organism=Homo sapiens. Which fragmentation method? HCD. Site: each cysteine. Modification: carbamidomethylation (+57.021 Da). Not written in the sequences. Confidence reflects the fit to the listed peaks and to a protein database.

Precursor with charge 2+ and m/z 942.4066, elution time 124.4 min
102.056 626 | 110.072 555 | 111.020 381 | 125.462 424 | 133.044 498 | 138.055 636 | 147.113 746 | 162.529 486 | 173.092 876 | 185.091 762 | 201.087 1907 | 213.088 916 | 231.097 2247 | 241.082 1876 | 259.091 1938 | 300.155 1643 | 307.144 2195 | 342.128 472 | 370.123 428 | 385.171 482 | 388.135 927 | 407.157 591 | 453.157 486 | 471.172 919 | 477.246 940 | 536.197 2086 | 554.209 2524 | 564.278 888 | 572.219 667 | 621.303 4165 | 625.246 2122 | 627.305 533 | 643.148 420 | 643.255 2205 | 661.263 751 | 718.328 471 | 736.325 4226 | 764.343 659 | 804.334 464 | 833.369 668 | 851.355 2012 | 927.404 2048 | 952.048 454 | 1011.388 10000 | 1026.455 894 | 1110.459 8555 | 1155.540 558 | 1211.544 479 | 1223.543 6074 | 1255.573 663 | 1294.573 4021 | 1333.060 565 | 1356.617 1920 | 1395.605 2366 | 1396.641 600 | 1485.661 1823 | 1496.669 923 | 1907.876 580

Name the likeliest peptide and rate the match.
EEETTALVCDN[Deamidated]GSGLCK (confidence 99%)

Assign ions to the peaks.
y1 +K at 147.113, y2 +C at 307.144, y4 +GL at 477.246, y5 +S at 564.278, y6 +G at 621.303, y7 +N[Deamidated] at 736.325, y8 +D at 851.355, y9 +C at 1011.388, y10 +V at 1110.459, y11 +L at 1223.543, y12 +A at 1294.573, y13 +T at 1395.605, y14 +T at 1496.669, b2 +EE at 259.091, b3 +E at 388.135, b6 +TTA at 661.263, y7-H2O at 718.328, b2-H2O at 241.082, b3-H2O at 370.123, b4-H2O at 471.172, b5-H2O at 572.219, b6-H2O at 643.255, a1 at 102.056, a2 at 231.097, internal-TA at 173.092, imm. C(cam) at 133.044

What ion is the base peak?
The peak at m/z 1011.388 is y9: the last 9 residues (CDNGSGLCK), charge 1+.

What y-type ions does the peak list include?
y1, y2, y4, y5, y6, y7, y8, y9, y10, y11, y12, y13 and y14.

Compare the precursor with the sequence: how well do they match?
Calculation gives m/z 942.4035, hence an error of +3.3 ppm.

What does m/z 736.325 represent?
The peak at m/z 736.325 is the ion y7, which here means the last 7 residues (NGSGLCK), charge 1+.